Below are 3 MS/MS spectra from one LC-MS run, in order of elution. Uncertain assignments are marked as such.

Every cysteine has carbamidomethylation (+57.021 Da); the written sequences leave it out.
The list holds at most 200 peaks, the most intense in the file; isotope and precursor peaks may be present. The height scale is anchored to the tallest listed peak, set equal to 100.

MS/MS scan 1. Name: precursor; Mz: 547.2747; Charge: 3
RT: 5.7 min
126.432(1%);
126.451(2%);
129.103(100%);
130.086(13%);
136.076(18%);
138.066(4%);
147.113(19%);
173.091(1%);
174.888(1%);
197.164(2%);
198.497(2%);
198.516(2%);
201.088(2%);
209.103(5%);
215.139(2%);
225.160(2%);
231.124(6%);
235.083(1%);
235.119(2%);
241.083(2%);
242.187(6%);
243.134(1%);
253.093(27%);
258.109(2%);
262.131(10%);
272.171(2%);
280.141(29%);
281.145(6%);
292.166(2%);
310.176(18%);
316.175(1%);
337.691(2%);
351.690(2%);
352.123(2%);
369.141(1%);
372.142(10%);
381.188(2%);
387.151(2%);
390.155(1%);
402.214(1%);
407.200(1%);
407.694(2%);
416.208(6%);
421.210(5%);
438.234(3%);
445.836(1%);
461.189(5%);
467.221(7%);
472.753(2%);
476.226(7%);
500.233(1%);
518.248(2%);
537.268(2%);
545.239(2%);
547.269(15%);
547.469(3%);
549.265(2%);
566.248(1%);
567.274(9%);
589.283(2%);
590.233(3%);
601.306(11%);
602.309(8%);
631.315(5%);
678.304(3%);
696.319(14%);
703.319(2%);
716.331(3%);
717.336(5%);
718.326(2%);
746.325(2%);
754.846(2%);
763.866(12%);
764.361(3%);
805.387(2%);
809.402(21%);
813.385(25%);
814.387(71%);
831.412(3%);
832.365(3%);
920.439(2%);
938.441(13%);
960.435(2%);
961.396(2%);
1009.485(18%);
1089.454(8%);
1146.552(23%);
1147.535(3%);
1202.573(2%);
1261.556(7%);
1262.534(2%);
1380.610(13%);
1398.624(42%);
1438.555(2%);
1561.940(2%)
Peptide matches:
1. IKHDHAELEQ(+0.98)QYK (very likely, 90%)
2. IKHDHAELEQQ(+0.98)YK (long shot, 5%)
The fragments leave the site open.
Explained peaks, taking the likeliest candidate: y1-H2O 129.103 | y1-NH3 130.086 | Y immonium 136.076 | y1 147.113 | AE-CO internal 173.091 | AE internal 201.088 | HA internal 209.103 | EL-CO internal 215.139 | b2-NH3 225.160 | b2 242.187 | EL internal 243.134 | HD internal 253.093 | Q(+0.98)Q internal 258.109 | y2-H2O 292.166 | y2 310.176 | b5++ 316.175 | b6++ 351.690 | EQ(+0.98)Q-H2O internal 369.141 | KHD internal 381.188 | EQ(+0.98)Q internal 387.151 | b7-H2O++ 407.200 | b7-NH3++ 407.694 | b7++ 416.208 | y3-NH3 421.210 | y3 438.234 | HDHA internal 461.189 | b8++ 472.753 | LEQ(+0.98)Q internal 500.233 | KHDH internal 518.248 | b9++ 537.268 | y4-H2O 549.265 | y4 567.274 | y5-H2O 678.304 | y5 696.319 | y12++ 763.866 | y12++ 13C 764.361 | y6 809.402 | b7-NH3 814.387 | b7 831.412 | y7-H2O 920.439 | y7 938.441 | y8 1009.485 | y9 1146.552 | b10 1202.573 | y10 1261.556 | y11-H2O 1380.610 | y11 1398.624

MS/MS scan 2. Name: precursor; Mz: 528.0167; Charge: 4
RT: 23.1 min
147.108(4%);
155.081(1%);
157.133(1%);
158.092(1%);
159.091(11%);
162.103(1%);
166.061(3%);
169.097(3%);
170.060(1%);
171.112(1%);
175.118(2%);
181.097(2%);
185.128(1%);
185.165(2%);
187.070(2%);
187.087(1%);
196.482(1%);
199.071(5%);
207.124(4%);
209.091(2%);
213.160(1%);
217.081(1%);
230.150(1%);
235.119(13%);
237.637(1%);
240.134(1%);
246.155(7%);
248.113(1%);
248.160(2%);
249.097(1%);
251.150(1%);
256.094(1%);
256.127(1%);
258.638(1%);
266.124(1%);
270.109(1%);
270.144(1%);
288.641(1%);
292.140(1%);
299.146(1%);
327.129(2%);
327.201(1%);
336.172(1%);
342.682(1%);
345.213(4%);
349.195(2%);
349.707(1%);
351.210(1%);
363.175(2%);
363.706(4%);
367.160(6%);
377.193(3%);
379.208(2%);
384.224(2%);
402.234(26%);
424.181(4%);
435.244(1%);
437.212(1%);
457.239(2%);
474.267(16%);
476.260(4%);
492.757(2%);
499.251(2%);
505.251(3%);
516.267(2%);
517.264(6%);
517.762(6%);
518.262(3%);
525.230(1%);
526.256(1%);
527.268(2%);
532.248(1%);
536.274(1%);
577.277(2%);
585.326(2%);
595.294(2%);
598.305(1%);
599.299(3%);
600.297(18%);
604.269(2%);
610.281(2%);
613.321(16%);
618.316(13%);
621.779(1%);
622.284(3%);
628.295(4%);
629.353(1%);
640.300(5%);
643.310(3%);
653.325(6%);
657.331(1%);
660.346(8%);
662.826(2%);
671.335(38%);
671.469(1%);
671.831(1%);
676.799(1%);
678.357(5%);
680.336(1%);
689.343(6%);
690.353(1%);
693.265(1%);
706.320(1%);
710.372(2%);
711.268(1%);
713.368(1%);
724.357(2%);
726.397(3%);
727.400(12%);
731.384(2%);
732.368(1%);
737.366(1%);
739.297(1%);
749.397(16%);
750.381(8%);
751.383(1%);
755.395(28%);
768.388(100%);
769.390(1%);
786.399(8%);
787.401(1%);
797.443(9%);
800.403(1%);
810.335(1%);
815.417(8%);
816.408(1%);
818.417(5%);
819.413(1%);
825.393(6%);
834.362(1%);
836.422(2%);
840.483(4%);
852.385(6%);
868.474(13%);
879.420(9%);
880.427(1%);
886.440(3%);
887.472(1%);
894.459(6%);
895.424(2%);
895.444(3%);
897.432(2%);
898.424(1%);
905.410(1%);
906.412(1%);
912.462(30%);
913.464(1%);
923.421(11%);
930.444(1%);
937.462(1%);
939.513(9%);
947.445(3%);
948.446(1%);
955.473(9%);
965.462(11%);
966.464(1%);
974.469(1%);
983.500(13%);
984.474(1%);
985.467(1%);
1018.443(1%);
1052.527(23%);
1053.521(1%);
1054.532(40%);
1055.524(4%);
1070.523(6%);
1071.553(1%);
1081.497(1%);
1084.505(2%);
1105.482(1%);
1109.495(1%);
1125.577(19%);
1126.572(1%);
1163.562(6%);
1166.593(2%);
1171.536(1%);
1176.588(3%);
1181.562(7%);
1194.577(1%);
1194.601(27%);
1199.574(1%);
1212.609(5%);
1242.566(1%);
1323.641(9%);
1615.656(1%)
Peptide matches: no confident match

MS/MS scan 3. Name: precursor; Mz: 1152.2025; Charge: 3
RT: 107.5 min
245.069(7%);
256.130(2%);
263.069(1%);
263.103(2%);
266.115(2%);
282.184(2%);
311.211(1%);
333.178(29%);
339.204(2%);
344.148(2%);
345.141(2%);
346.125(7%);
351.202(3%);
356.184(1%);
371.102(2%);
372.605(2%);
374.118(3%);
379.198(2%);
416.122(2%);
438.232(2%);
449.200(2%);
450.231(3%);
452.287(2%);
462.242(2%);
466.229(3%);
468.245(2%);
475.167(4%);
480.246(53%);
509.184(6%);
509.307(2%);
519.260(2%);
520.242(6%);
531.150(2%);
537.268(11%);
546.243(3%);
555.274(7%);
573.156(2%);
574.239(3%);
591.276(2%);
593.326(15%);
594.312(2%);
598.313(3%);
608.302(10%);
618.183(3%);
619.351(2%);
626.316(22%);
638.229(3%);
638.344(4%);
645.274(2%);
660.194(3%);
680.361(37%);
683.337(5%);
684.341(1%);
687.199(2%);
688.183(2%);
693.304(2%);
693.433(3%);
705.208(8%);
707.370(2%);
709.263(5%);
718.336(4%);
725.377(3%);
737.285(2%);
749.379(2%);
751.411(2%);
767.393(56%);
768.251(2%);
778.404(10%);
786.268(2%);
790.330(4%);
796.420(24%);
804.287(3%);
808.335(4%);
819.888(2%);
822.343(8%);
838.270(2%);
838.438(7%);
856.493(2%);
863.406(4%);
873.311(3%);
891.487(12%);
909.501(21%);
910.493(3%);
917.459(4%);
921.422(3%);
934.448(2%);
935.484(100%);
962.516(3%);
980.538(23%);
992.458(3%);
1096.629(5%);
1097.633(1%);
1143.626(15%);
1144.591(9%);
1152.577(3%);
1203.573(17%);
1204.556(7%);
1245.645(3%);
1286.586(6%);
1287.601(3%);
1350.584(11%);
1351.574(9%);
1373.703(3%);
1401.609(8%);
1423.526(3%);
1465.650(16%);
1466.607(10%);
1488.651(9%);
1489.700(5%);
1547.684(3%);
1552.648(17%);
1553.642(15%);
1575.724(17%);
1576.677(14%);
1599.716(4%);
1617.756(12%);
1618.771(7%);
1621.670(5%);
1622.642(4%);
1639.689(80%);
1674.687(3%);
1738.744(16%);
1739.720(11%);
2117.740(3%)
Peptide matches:
1. ASEGPLAGILAYTEDEVVSSDM(+15.99)N(-17.03)GNPASSIFDAK (long shot, 35%)
2. ASEGPLAGILAYTEDEVVSSDM(+15.99)NGN(-17.03)PASSIFDAK (long shot, 35%)
The fragments leave the site open.
Explained peaks, taking the likeliest candidate: PAS internal 256.130 | DM(+15.99) internal 263.069 | FD internal 263.103 | PLA internal 282.184 | y3 333.178 | GPLA internal 339.204 | b4 345.141 | TED internal 346.125 | EDE internal 374.118 | M(+15.99)N(-17.03)GN internal 416.122 | PLAGI internal 452.287 | y4-H2O 462.242 | y9++ 468.245 | TEDE internal 475.167 | y4 480.246 | YTED internal 509.184 | b6-H2O 537.268 | b6 555.274 | y5 593.326 | b7-H2O 608.302 | b7 626.316 | y6 680.361 | b8 683.337 | b8 13C 684.341 | y7-H2O 749.379 | y7 767.393 | b9-H2O 778.404 | b9 796.420 | y8 838.438 | b10-H2O 891.487 | b10 909.501 | y9-H2O 917.459 | y9 935.484 | b11-H2O 962.516 | b11 980.538 | y12 1203.573 | y13 1350.584 | b14 1373.703 | y14 1465.650 | y15-CH4SO 1488.651 | y15 1552.648 | y15 13C 1553.642 | y31-NH3++ 1575.724 | b16 1617.756 | b16 13C 1618.771 | y16-H2O 1621.670 | y16-NH3 1622.642 | y16 1639.689 | y17 1738.744

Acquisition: Derived from Sordaria macrospora. Conditions of this sample: strain: R19027 (wild type); genotype: wild type; genome: PRJNA391581; material: mycelium; time: 7 days; medium: BMM liquid medium; method: trypsin digestion, pH 8. The proteins had been digested by trypsin.